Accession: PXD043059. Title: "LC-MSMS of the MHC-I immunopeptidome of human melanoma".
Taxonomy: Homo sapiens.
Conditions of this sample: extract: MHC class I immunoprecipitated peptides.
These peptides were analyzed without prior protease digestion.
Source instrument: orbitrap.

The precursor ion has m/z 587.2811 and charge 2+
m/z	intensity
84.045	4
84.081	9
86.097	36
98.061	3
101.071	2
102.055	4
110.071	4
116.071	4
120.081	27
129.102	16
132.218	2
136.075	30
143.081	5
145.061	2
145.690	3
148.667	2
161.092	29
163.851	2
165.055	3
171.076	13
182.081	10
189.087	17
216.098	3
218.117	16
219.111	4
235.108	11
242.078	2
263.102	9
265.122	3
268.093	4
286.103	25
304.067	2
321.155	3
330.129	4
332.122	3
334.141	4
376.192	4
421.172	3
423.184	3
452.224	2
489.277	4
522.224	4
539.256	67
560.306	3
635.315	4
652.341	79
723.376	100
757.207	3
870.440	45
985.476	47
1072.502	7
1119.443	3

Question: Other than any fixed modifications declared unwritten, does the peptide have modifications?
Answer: Modifications to report: none.

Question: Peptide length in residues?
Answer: A total of 10 residues.

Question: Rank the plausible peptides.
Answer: TSDFALSNRY
Estimated confidence: 99%

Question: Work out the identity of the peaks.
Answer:
y1: 182.081
y3: 452.224
y4: 539.256
y5: 652.341
y6: 723.376
y7: 870.440
y8: 985.476
y9: 1072.502
b2: 189.087
b5: 522.224
y2-NH3: 321.155
b2-H2O: 171.076
b3-H2O: 286.103
a2: 161.092
internal FA: 219.111
internal DF-CO: 235.108
internal DF: 263.102
internal DFA: 334.141
internal SDFA: 421.172
L/I immonium: 86.097
F immonium: 120.081
Y immonium: 136.075

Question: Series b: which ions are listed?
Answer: b2 and b5.

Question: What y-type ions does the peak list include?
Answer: y1, y3, y4, y5, y6, y7, y8 and y9.

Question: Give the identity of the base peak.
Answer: The m/z 723.376 peak is y6, meaning the last 6 residues (ALSNRY), charge 1+.